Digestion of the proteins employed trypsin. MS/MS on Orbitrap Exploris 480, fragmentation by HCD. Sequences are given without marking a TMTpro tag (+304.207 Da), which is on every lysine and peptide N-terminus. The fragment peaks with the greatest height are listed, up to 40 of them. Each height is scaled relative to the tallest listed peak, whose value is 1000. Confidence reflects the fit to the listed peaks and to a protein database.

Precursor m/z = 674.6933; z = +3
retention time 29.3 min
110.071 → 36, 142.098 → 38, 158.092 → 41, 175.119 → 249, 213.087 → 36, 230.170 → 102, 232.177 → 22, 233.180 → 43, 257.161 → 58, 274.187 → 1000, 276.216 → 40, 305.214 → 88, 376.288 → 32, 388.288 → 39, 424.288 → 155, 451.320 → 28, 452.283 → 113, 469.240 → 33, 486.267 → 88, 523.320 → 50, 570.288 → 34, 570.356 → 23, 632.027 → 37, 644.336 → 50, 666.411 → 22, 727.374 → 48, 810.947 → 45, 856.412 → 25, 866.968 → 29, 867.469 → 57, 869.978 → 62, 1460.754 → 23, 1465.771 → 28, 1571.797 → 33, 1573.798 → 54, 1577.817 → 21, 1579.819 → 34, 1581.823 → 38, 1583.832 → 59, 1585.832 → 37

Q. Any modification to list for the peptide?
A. Yep: oxidation on M3 and oxidation on M6.

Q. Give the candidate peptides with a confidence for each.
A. FAM(ox)KEM(ox)GTPDVR (near certain)

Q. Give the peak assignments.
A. 175.119 [y1] | 274.187 [y2] | 486.267 [y4] | 644.336 [y6] | 452.283 [b1] | 523.320 [b2] | 158.092 [y1-NH3] | 257.161 [y2-NH3] | 469.240 [y4-NH3] | 570.288 [y5-NH3] | 727.374 [y7-CH4SO] | 856.412 [y8-CH4SO] | 424.288 [a1] | 213.087 [internal PD] | 305.214 [cleaved tag]

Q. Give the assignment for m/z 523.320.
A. m/z 523.320 corresponds to b2, i.e. the first 2 residues (FA), charge 1+.

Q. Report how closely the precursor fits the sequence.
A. Expected m/z 674.6930; deviation +0.5 ppm.

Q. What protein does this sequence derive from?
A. Large ribosomal subunit protein eL31 (RPL31, P62899), residues 52 to 63.

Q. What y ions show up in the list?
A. y1, y2, y4 and y6.